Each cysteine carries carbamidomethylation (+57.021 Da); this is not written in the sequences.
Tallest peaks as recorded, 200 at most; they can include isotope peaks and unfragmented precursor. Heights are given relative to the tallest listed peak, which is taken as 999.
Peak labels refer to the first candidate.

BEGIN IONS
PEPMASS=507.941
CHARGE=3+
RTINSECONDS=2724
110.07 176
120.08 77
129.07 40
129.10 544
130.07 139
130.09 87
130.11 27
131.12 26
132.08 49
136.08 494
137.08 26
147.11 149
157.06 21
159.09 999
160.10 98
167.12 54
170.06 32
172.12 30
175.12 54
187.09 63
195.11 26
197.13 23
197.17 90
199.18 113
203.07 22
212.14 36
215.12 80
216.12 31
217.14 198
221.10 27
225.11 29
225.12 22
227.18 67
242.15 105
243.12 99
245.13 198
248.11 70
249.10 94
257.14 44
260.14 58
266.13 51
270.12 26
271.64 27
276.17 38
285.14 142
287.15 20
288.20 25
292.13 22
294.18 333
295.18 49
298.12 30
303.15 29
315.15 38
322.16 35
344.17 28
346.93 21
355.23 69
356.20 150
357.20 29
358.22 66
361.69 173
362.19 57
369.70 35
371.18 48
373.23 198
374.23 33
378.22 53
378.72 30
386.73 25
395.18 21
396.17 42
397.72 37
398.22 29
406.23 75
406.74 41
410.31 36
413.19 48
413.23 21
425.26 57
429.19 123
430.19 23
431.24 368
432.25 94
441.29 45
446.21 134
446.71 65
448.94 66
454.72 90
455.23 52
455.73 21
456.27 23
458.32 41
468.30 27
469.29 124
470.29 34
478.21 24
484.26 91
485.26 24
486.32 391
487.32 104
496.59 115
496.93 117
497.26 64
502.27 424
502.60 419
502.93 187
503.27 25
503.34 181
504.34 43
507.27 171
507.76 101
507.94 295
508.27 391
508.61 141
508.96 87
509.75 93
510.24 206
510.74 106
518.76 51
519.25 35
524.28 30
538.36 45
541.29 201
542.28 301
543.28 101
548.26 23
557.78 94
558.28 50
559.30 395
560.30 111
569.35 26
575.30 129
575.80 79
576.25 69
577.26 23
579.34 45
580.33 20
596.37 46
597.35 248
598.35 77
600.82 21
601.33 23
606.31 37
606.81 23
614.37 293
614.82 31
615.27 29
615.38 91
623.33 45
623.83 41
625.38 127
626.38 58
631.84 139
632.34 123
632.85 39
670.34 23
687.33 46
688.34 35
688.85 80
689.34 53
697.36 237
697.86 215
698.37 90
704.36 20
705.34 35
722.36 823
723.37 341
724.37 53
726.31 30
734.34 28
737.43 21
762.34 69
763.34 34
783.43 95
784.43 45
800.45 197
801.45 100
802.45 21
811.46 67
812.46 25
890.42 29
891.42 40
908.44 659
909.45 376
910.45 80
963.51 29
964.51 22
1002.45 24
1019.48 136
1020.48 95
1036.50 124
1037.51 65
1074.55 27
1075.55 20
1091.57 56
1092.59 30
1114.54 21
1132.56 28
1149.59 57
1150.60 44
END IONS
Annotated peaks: immonium H at 110.07; immonium F at 120.08; y1-H2O at 129.10; y1-NH3 at 130.09; y1-H2O iso1 at 130.11; immonium Y at 136.08; immonium Y iso1 at 137.08; y1 at 147.11; immonium W at 159.09; immonium W iso1 at 160.10; internal LL-CO at 199.18; internal ML-CO at 217.14; internal LL at 227.18; internal LQ at 242.15; b2-NH3 at 243.12; internal ML at 245.13; internal HF-CO at 257.14; b2 at 260.14; internal QH at 266.13; y4-NH3^2 at 271.64; y2-H2O at 276.17; internal HF at 285.14; internal QW-CO at 287.15; internal YQ at 292.13; y2 at 294.18; y2 iso1 at 295.18; internal QW at 315.15; b3-NH3 at 356.20; b3-NH3 iso1 at 357.20; internal MLL at 358.22; y5^2 at 361.69; y5^2 iso1 at 362.19; b3 at 373.23; b3 iso1 at 374.23; y3-H2O at 413.23; internal YQH at 429.19; internal YQH iso1 at 430.19; y3 at 431.24; y3 iso1 at 432.25; y6-NH3^2 at 446.21; y6-NH3^2 iso1 at 446.71; y6^2 at 454.72; y6^2 iso1 at 455.23; y6^2 iso2 at 455.73; a4 at 458.32; b4-H2O at 468.30; b4-NH3 at 469.29; b4-NH3 iso1 at 470.29; internal QWY at 478.21; b4 at 486.32; b4 iso1 at 487.32; p-NH3^3 at 502.27; p-NH3^3 iso1 at 502.60; p-NH3^3 iso2 at 502.93; p-NH3^3 iso3 at 503.27; p^3 at 507.94; p^3 iso1 at 508.27; p^3 iso2 at 508.61; y7-NH3^2 at 510.24; y7-NH3^2 iso1 at 510.74; y7^2 at 518.76; y7^2 iso1 at 519.25; y4-H2O at 541.29; y4-NH3 at 542.28; y4-NH3 iso1 at 543.28; y4 at 559.30; y4 iso1 at 560.30; y8^2 at 575.30; y8^2 iso1 at 575.80; b5-H2O at 596.37; b5-NH3 at 597.35; b5-NH3 iso1 at 598.35; b9-NH3^2 at 606.31; b9-NH3^2 iso1 at 606.81; b5 at 614.37; b9^2 at 614.82; internal WYQH at 615.27; b5 iso1 at 615.38; y9-NH3^2 at 623.33; y9-NH3^2 iso1 at 623.83; y9^2 at 631.84; y9^2 iso1 at 632.34; y9^2 iso2 at 632.85; y10-NH3^2 at 688.85; y10-NH3^2 iso1 at 689.34; y10^2 at 697.36; y10^2 iso1 at 697.86; y10^2 iso2 at 698.37; y5-NH3 at 705.34; y5 at 722.36; y5 iso1 at 723.37; y5 iso2 at 724.37; b6-NH3 at 783.43; b6-NH3 iso1 at 784.43; b6 at 800.45; b6 iso1 at 801.45; b6 iso2 at 802.45; y6-NH3 at 891.42; y6 at 908.44; y6 iso1 at 909.45; y6 iso2 at 910.45; b7 at 963.51; b7 iso1 at 964.51; y7-NH3 at 1019.48; y7-NH3 iso1 at 1020.48; y7 at 1036.50; y7 iso1 at 1037.51; b8-NH3 at 1074.55; b8-NH3 iso1 at 1075.55; b8 at 1091.57; y8-NH3 at 1132.56; y8 at 1149.59; y8 iso1 at 1150.60
Top candidate: KMLLQWYQHFK
Certainty: near certain, 99%
PTMs: none | Chemical formula: C74H108N18O15S | Calculated mass: 1520.7962 Da | Bonds covered: 10 of 10 | Organism: Homo sapiens | Measured neutral mass: 1520.801 Da | Residues whose order the peaks leave open: none

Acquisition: The sample under study is from Homo sapiens. Proteins were digested with trypsin. Fragmented using HCD.